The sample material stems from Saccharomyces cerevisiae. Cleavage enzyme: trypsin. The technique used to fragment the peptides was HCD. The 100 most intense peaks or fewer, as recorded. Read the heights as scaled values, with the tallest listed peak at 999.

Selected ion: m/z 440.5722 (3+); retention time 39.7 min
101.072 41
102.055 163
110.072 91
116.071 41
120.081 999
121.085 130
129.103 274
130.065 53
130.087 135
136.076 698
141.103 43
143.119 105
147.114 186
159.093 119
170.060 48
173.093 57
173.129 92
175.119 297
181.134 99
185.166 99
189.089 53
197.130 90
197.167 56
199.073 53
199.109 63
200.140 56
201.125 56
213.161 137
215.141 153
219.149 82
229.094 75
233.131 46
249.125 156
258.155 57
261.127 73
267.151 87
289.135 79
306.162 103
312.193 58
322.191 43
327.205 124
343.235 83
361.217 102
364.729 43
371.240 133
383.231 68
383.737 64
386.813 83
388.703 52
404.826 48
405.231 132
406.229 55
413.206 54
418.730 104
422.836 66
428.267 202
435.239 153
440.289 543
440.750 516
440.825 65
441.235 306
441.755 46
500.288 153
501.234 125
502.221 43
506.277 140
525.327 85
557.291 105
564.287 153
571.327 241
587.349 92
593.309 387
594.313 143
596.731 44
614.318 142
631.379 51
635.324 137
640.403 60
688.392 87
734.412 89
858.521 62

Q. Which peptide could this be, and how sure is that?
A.
#1 NEKELLSTVMR (prob. 0.99)

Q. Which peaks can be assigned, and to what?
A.
- 175.12: y1
- 306.16: y2
- 405.23: y3
- 506.28: y4
- 593.31: y5
- 501.23: b4
- 614.32: b5
- 289.14: y2-NH3
- 688.39: y6-H2O
- 102.06: E immonium
- 594.31: y5 isotope
Probably mixed in: KWIPYAELM(+15.99)R/3 at m/z 441.57, with b3 428.27, y3 435.24, y4 564.29, y5 635.32